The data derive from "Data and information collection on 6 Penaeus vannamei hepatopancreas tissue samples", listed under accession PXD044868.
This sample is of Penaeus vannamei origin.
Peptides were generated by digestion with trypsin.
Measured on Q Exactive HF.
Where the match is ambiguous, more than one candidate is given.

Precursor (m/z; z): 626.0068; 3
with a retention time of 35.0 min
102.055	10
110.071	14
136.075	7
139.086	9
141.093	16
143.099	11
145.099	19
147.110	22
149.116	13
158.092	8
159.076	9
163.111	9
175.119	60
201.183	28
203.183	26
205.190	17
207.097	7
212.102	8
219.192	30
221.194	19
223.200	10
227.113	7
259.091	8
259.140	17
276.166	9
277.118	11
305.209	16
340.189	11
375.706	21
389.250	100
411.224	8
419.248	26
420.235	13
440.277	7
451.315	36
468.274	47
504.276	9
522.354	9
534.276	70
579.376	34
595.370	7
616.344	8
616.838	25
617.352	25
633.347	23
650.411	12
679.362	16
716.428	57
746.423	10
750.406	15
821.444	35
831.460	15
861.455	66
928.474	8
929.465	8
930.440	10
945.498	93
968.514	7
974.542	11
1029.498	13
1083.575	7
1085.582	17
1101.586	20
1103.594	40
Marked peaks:
| m/z | ion |
|---|---|
| 468.274 | b1 |
| 451.315 | y1 |
| 821.444 | b5 |
| 579.376 | y3 |
| 305.209 | intact tag |
| 750.406 | b4 |
| 650.411 | y4 |
| 102.055 | Imm-E |
| 522.354 | y2 |
| 136.075 | Imm-Y |
| 440.277 | a1 |
| 968.514 | b6 |
Proposed sequence: (itraq8)-YPNAAFEEAGAK(itraq8)
Assignment confidence: very high
Elemental formula: C71[13C]14H130N20[15N]2O25 | Calculated mass: 1874.9988 Da | Cleavages seen: 8 of 11 | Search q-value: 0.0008 | Neutral mass: 1874.999 Da | Order not shown by the fragments: P2-A4